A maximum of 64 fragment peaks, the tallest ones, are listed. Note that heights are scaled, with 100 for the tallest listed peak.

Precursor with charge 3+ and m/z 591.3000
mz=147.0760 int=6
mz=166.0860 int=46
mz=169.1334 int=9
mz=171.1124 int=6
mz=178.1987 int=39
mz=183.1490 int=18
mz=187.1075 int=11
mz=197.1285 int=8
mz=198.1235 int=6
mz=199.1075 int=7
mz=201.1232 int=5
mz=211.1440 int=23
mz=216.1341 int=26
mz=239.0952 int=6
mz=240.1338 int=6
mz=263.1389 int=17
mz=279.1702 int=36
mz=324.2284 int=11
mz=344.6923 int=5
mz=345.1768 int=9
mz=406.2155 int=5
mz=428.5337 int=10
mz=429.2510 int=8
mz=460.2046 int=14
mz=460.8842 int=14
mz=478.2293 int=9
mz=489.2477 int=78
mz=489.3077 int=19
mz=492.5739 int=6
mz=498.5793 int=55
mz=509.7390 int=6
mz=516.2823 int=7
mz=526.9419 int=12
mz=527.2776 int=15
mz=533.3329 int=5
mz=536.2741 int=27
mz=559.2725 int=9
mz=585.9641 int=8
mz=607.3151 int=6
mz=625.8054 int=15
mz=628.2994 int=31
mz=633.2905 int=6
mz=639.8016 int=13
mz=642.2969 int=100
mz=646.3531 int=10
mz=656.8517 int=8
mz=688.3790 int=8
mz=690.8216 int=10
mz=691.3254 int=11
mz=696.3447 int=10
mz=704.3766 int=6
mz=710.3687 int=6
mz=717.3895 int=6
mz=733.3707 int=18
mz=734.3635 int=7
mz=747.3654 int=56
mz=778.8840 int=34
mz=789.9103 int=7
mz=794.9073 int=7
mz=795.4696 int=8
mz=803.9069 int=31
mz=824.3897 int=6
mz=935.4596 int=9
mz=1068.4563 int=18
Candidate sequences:
#1 SKEDVSEKDQHPLLF, high
Calculated mass: 1770.8788 Da
Mass error: -0.4 ppm
Backbone bonds with an ion: 9 of 14
Organism: Physcomitrium patens
Residues whose order the peaks leave open: S1-K2, S6-D9, Q10-H11
Explained peaks: b11(2+) 642.2969, b13(2+) 747.3654, y1 166.0860, y2 279.1702, y13(2+) 778.8840, b14(2+) 803.9069, b6-H2O 628.2994, b2 216.1341, int PL 211.1440, y4 489.3077, int PL-CO 183.1490, b4 460.2046, int VS 187.1075, b12(2+) isotope 691.3254, int PLL 324.2284, b12(2+) 690.8216, b3 345.1768, b5 559.2725, y11(2+) 656.8517, b2-NH3 199.1075, b14-H2O(2+) 794.9073, y10(2+) 607.3151, b2-H2O 198.1235, b9(2+) 509.7390, b11-H2O(2+) 633.2905

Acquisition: The sample under study is from Physcomitrium patens. The sample: material: gametophore; extract: endogenous peptides. Protease treatment was omitted before the peptides were measured. Fragmentation: HCD; instrument: Q Exactive HF.